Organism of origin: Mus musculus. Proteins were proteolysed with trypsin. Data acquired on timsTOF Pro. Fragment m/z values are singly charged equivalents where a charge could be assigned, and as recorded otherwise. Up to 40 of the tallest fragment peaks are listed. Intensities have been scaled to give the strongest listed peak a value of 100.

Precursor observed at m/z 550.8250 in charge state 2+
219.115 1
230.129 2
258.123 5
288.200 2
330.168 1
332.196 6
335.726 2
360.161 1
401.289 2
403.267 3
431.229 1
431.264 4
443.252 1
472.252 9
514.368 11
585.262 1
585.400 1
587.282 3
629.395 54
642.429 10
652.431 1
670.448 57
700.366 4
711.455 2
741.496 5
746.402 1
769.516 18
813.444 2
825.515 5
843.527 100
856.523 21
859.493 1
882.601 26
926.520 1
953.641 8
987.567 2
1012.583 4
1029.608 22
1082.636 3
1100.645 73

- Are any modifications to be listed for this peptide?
  Yes. Modification list: hydroxyisobutyrylation on K3.

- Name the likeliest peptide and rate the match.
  {"AWK[+86.0368]DLLIR": "highly likely, 90%"}

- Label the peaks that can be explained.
  a2+ 230.13
b2+ 258.12
y2+ 288.20
int(K[+86.0368]D) 330.17
y3+ 401.29
int(K[+86.0368]DL) 443.25
b3+ 472.25
y4+ 514.37
b4+ 587.28
y5+ 629.40
b5+ 700.37
b6+ 813.44
y6-H2O+ 825.52
y6+ 843.53
b7+ 926.52
y7-NH3+ 1012.58
y7+ 1029.61
precursor+ 1100.65

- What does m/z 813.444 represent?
  The peak at m/z 813.444 is b6+: the first 6 residues (AWKDLL), charge 1+.